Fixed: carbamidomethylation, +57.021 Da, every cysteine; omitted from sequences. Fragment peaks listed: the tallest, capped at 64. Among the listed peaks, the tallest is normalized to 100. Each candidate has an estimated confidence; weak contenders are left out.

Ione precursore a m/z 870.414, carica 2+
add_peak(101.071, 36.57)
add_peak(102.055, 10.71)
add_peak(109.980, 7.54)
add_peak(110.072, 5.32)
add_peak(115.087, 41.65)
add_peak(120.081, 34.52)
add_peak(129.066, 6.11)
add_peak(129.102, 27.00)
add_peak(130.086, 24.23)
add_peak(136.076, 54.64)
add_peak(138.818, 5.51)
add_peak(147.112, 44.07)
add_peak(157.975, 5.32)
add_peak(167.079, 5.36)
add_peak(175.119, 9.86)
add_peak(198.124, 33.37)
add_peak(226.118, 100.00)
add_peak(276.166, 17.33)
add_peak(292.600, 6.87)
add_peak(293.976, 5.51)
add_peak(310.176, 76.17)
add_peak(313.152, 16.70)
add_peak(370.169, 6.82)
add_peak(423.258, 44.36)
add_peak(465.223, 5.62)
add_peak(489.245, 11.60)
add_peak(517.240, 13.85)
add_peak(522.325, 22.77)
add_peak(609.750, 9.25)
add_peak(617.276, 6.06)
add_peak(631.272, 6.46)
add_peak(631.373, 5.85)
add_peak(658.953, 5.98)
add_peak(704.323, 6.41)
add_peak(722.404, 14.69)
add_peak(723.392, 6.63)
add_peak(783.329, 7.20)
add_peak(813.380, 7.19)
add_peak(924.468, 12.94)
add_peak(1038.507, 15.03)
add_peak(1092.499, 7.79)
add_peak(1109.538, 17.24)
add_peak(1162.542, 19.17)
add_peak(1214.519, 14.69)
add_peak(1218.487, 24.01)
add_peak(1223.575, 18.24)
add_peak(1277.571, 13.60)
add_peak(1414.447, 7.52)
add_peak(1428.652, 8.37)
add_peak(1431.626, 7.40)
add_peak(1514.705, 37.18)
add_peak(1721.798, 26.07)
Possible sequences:
1) PQSGFNANSDAEVLYK - confident, 99%
Modified residues: none
Elemental formula: C76H114N20O27
Calculated monoisotopic mass: 1738.8162 Da
Intensity explained: 72%
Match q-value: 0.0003
Protein's organism: Danio rerio
Fragment ions: 101.071 (imm(Q)), 102.055 (imm(E)), 120.081 (imm(F)), 129.102 (y1-H2O), 130.086 (y1-NH3), 136.076 (imm(Y)), 147.112 (y1), 198.124 (a2), 226.118 (b2), 310.176 (y2), 313.152 (b3), 370.169 (b4), 423.258 (y3), 489.245 (a5), 517.240 (b5), 522.325 (y4), 631.272 (b6), 722.404 (y6), 813.380 (y15-NH3^2), 924.468 (y8), 1038.507 (y9), 1109.538 (y10), 1218.487 (b12), 1223.575 (y11), 1514.705 (y14)

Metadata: Sample organism: Danio rerio. Sample conditions: material: larval heads. Proteins were cut into peptides with trypsin. Note that the instrument was Q Exactive. Fragments with a clear isotope pattern were recalculated as singly charged ions.